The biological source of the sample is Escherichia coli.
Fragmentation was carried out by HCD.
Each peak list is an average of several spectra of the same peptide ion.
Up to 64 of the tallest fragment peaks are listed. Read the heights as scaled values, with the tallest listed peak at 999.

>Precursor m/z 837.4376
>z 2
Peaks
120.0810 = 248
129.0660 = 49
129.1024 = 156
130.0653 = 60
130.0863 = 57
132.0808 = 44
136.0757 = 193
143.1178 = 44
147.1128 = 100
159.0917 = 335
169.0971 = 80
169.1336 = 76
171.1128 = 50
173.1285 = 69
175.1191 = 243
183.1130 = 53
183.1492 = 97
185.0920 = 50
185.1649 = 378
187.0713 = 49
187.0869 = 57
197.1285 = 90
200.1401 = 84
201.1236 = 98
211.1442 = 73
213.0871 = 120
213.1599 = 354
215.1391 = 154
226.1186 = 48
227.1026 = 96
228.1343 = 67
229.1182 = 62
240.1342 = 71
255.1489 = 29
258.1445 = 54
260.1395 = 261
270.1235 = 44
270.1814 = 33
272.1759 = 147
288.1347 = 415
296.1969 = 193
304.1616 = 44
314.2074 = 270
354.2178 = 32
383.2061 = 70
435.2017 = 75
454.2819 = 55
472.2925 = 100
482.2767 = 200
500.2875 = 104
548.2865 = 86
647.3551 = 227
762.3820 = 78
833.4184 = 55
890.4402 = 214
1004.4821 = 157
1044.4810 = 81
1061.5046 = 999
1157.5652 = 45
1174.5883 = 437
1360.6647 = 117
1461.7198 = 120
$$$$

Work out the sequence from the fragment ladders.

The precursor at m/z 837.4376, charge 2+, has a neutral mass of 1672.861 Da.

The y ladder begins at 19.018 (water plus a proton) and is read from the C-terminus:
y1 175.1191: +156.1013 = R
y2 304.1616: +129.0425 = E
y3 435.2017: +131.0401 = M
y4 548.2865: +113.0848 = L/I
y5 647.3551: +99.0686 = V
y6 762.3820: +115.0269 = D
y7 833.4184: +71.0364 = A
y8 890.4402: +57.0218 = G
y9 1004.4821: +114.0419 = N
y10 1061.5046: +57.0225 = G
y11 1174.5883: +113.0837 = L/I
y12 1360.6647: +186.0764 = W
y13 1461.7198: +101.0551 = T
Difference between MH+ and the last y ion: 212.15 = a mass that would fit L/I + V

For the b series, read from the N-terminus and start from a proton (1.007):
b2 213.1599: +212.1526 = a mass that would fit L/I + V
b3 314.2074: +101.0475 = T
b4 500.2875: +186.0801 = W

So far the sequence reads (212.1526 Da)TWLGNGADVLMER, with masses in place of the unread parts. L = Leu or Ile.

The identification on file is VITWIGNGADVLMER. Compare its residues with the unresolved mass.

VI accounts for the 212.1526 gap (calc. 212.152).
Total: 1672.861 Da calculated, 1672.861 Da from the precursor.

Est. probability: 99%
Ions assigned:
* 175.12 = y1
* 304.16 = y2
* 435.20 = y3
* 548.29 = y4
* 647.36 = y5
* 762.38 = y6
* 833.42 = y7
* 890.44 = y8
* 1004.48 = y9
* 1061.50 = y10
* 1174.59 = y11
* 1360.66 = y12
* 1461.72 = y13
* 213.16 = b2
* 314.21 = b3
* 500.29 = b4
* 1044.48 = y10-NH3
* 1157.57 = y11-NH3
* 296.20 = b3-H2O
* 482.28 = b4-H2O
* 185.16 = a2
* 472.29 = a4
* 129.07 = int(GA)
* 143.12 = int(IG-CO)
* 171.11 = int(IG)
* 187.07 = int(AD)
* 197.13 = int(IT-H2O)
* 215.14 = int(IT)
* 260.14 = int(TW-CO)
* 270.12 = int(TW-H2O)
* 288.13 = int(TW)
* 159.09 = imm W